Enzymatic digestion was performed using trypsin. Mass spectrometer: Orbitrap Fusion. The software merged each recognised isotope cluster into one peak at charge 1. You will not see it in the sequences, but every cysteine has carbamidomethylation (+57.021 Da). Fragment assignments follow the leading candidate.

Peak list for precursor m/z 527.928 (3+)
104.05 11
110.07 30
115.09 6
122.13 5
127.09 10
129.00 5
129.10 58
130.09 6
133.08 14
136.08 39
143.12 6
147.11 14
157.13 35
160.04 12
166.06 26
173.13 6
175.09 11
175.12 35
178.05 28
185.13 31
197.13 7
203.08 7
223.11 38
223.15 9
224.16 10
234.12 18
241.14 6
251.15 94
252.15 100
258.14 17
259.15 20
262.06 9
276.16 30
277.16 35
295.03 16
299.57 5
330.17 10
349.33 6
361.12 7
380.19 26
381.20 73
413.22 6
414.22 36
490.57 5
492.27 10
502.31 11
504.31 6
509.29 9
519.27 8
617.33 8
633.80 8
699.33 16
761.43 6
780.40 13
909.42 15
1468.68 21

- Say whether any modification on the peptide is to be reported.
  None to report.

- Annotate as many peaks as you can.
  * 175.12 = y1
* 502.31 = y4
* 617.33 = y5
* 780.40 = y6
* 909.42 = y7
* 519.27 = y8²⁺
* 633.80 = y10²⁺
* 699.33 = y11²⁺
* 1468.68 = y12
* 185.13 = b2
* 157.13 = a2
* 361.12 = int(MND)
* 104.05 = M immonium
* 136.08 = Y immonium

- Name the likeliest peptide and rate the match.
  {"IAMNDKEYDQAKR": "99%"}

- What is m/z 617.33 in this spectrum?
  m/z 617.33 is due to y5, that is, the last 5 residues (DQAKR), charge 1+.